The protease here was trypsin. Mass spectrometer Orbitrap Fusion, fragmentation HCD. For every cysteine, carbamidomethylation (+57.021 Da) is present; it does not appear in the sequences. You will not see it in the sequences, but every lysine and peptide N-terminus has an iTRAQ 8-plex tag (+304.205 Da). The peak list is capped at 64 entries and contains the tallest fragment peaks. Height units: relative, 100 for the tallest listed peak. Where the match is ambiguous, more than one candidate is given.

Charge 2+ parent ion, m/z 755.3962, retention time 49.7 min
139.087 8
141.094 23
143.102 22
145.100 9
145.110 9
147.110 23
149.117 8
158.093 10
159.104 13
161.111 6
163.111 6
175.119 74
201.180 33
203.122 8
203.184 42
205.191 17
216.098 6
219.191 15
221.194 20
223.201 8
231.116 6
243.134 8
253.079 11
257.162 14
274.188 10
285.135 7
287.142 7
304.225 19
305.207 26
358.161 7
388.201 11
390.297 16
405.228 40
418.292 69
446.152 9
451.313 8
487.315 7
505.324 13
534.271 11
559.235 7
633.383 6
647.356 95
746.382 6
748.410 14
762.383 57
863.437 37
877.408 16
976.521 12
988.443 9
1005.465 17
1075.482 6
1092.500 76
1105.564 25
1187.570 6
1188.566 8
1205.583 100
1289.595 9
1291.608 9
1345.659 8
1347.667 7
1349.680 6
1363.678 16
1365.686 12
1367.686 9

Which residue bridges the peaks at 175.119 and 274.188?
The gap equals 99.069 and corresponds to valine (V), which has a residue mass of 99.068.

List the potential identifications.
LSQDDLEMVR
Certainty: secure

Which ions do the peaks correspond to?
158.093 → y1-NH3
175.119 → y1
203.122 → internal MV-CO
216.098 → internal SQ
231.116 → internal MV
243.134 → internal LE
257.162 → y2-NH3
274.188 → y2
358.161 → internal DLE
388.201 → y3-NH3
390.297 → a1
405.228 → y3
418.292 → b1
446.152 → internal SQDD
487.315 → b2-H2O
505.324 → b2
534.271 → y4
633.383 → b3
647.356 → y5
746.382 → prec-H2O²⁺
748.410 → b4
762.383 → y6
863.437 → b5
877.408 → y7
976.521 → b6
988.443 → y8-NH3
1005.465 → y8
1075.482 → y9-NH3
1092.500 → y9
1105.564 → b7

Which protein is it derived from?
Titin (A0A480SN35), residues 26831 to 26840 (other genes whose proteins hold it: 18).

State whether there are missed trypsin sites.
No missed sites.

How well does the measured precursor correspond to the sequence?
The mass error is -2.2 ppm, as the calculated m/z is 755.3979.